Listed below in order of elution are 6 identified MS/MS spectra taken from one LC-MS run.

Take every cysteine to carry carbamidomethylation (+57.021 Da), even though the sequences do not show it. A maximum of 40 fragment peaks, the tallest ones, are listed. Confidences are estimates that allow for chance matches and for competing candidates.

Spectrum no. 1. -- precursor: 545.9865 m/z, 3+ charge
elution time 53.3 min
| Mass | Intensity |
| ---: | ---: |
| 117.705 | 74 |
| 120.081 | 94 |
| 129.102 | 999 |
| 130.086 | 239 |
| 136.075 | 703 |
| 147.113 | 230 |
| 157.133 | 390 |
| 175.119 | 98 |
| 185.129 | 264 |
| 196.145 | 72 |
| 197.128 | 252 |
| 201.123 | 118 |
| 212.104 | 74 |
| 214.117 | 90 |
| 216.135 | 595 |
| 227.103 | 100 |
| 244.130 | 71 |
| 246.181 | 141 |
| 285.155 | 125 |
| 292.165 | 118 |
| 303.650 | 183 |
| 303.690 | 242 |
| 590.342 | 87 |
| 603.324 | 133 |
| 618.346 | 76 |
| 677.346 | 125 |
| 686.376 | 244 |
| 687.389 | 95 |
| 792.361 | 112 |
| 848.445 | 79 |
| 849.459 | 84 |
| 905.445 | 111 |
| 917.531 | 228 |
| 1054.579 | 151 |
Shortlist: {"LAVNAIHLDVTDKVK": "probable, 90%"}
PTMs: none
Calculated mass: 1634.9356 Da
Mass error: +1.3 ppm
Neutral mass: 1634.938 Da
Assigned peaks:
- y1, 147.113
- y2, 246.181
- y5, 590.342
- y8, 917.531
- y9, 1054.579
- b2, 185.129
- y1-H2O, 129.102
- y1-NH3, 130.086
- a2, 157.133
- internal AVN, 285.155

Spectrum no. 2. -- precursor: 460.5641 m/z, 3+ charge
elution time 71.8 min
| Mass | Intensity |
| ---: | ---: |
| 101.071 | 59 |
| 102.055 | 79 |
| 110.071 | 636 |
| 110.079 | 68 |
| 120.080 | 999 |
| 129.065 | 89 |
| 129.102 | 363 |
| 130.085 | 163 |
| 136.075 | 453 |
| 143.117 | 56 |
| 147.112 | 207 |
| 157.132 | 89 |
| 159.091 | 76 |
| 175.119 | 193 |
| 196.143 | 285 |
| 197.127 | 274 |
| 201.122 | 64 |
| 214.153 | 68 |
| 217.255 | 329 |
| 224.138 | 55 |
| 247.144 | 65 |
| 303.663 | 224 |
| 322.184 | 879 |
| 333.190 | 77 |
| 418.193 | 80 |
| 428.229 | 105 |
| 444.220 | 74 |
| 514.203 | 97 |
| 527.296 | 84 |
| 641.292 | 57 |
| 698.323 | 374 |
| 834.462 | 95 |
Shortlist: {"QIFGVHGFGDFR": "probable, 90%"}
PTMs: none
Calculated mass: 1378.6782 Da
Mass error: -5.6 ppm
Neutral mass: 1378.670 Da
Assigned peaks:
- y1, 175.119
- y2, 322.184
- y5, 641.292
- y6, 698.323
- y7++, 418.193
- b2-H2O, 224.138
- b4-H2O, 428.229
- b5-H2O, 527.296
- a1, 101.071
- a2, 214.153
- immonium H, 110.071
- immonium F, 120.080

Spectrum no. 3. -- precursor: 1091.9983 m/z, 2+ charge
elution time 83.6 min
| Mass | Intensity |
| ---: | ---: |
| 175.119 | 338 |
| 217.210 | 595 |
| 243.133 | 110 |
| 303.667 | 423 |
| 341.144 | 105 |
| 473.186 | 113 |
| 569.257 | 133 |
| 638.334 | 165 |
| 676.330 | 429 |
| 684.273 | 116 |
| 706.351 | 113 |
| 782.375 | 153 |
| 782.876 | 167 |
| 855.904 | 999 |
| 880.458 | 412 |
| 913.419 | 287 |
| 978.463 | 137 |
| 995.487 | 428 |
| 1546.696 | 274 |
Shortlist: {"LEDDFPDQLDDLESGYRR": "confident, 99%"}
PTMs: none
Calculated mass: 2181.9815 Da
Mass error: +0.3 ppm
Neutral mass: 2181.982 Da
Assigned peaks:
- y1, 175.119
- y5, 638.334
- y7, 880.458
- y8, 995.487
- y11++, 676.330
- y13++, 782.375
- y14++, 855.904
- y15++, 913.419
- b2, 243.133
- b4, 473.186
- y8-NH3, 978.463
- y13-NH3, 1546.696
- internal PDQ, 341.144
- internal PDQLD, 569.257
- y13++ iso1, 782.876

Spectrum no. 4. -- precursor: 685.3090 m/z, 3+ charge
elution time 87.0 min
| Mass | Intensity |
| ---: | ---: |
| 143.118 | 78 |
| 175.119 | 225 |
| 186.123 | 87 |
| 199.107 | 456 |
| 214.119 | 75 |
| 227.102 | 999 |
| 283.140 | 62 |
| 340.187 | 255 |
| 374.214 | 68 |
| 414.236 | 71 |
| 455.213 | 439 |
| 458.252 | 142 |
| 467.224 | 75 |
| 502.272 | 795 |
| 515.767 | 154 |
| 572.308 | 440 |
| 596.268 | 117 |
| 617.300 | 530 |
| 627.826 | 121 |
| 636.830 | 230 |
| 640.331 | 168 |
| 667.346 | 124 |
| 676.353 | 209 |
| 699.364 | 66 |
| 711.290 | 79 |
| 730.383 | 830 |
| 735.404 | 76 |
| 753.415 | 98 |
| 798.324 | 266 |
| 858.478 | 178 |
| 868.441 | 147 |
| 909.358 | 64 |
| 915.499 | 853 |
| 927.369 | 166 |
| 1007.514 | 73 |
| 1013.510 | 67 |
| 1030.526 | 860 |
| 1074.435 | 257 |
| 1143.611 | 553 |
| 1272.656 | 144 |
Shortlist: {"GLANSQYFVFESDEYER": "probable, 90%"}
PTMs: none
Calculated mass: 2052.9065 Da
Mass error: -0.6 ppm
Neutral mass: 2052.905 Da
Assigned peaks:
- y1, 175.119
- y3, 467.224
- y4, 596.268
- y5, 711.290
- y6, 798.324
- y7, 927.369
- y8, 1074.435
- y7-H2O, 909.358
- a2, 143.118

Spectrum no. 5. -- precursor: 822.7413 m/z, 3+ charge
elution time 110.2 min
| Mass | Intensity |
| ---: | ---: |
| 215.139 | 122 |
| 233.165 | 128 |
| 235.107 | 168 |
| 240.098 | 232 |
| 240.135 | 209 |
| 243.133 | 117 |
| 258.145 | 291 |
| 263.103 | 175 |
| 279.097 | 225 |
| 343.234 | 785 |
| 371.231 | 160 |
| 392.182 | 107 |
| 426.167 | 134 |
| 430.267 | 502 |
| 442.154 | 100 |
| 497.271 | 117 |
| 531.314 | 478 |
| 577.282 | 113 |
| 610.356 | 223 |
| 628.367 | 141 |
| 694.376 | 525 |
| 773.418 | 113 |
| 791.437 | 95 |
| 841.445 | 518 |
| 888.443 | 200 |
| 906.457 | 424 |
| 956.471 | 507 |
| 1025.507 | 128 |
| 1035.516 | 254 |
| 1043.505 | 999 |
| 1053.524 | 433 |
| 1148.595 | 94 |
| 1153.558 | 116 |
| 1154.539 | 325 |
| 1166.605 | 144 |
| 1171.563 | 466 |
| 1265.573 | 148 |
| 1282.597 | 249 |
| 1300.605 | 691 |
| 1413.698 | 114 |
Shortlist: {"EKSGLLYDFIEQSDFYTSPVK": "confident, 99%"}
PTMs: none
Calculated mass: 2465.2002 Da
Mass error: +0.7 ppm
Neutral mass: 2465.202 Da
Assigned peaks:
- y3, 343.234
- y4, 430.267
- y5, 531.314
- y6, 694.376
- y7, 841.445
- y8, 956.471
- y9, 1043.505
- y10, 1171.563
- y11, 1300.605
- y12, 1413.698
- b2, 258.145
- b6, 628.367
- b7, 791.437
- b8, 906.457
- b9, 1053.524
- b10, 1166.605
- y10-H2O, 1153.558
- y10-NH3, 1154.539
- y10-H2O++, 577.282
- y11-H2O, 1282.597
- b2-H2O, 240.135
- b5-H2O, 497.271
- b6-H2O, 610.356
- b7-H2O, 773.418
- b8-H2O, 888.443
- b9-H2O, 1035.516
- b10-H2O, 1148.595
- internal IE-CO, 215.139
- internal DF-CO, 235.107
- internal IE, 243.133
- internal DF, 263.103
- internal YD, 279.097
- internal SGLL, 371.231
- internal LYD, 392.182
- internal YDF, 426.167

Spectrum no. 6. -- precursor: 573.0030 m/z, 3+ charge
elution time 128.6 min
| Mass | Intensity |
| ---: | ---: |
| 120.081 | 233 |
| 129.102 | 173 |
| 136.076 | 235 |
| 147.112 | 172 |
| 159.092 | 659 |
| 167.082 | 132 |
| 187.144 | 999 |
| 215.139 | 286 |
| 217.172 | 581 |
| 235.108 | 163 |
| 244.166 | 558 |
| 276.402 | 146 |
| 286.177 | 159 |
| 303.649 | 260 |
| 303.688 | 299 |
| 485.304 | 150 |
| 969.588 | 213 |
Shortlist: {"TLAYLWPSLLTLTPK": "probable, 90%"}
PTMs: none
Calculated mass: 1715.9862 Da
Mass error: +0.6 ppm
Neutral mass: 1715.987 Da
Assigned peaks:
- y1, 147.112
- y2, 244.166
- y9, 969.588
- y9++, 485.304
- b2, 215.139
- b3, 286.177
- y1-H2O, 129.102
- a2, 187.144
- internal AY, 235.108
- immonium Y, 136.076
- immonium W, 159.092

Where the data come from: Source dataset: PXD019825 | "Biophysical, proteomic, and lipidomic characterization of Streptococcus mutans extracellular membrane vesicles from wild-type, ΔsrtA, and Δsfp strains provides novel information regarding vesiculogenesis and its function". Origin (species): Streptococcus mutans serotype C. Conditions of this sample: material: cytoplasmic membrane; medium: Terleckyj defined medium; genotype: wild type. Proteins were proteolysed with trypsin. Mass spectrometer: Q Exactive HF.